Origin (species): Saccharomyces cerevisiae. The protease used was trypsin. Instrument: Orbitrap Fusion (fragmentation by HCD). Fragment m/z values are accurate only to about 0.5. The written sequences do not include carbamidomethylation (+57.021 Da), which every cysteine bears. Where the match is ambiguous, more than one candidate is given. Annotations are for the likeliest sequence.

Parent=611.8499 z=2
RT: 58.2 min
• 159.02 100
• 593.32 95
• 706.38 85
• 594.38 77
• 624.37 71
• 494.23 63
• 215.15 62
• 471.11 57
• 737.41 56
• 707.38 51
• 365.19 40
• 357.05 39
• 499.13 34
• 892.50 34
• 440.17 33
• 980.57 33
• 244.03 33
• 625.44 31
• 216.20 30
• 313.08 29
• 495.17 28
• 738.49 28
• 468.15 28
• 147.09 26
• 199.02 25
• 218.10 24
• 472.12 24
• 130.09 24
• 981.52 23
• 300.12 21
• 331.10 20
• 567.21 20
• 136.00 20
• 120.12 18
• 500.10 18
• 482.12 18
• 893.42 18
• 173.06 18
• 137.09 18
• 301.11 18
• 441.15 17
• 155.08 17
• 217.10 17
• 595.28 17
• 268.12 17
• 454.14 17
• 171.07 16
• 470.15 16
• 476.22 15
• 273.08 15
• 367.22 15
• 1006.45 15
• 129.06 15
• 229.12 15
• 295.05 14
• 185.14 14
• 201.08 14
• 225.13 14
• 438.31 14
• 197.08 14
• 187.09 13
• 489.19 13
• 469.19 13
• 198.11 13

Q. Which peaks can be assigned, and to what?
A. 155.08 -> y1; 268.12 -> y2; 367.22 -> y3; 567.21 -> y5; 624.37 -> y6; 737.41 -> y7; 980.57 -> y9; 300.12 -> b3; 225.13 -> b2-H2O; 468.15 -> b4-H2O; 215.15 -> a2; 159.02 -> immonium W; 625.44 -> y6 isotope; 738.49 -> y7 isotope; 981.52 -> y9 isotope

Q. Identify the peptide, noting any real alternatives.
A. ELGWIGAEVIK(+8)
Probability correct: 99%
Other candidates: none found

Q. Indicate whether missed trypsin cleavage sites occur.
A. It has none.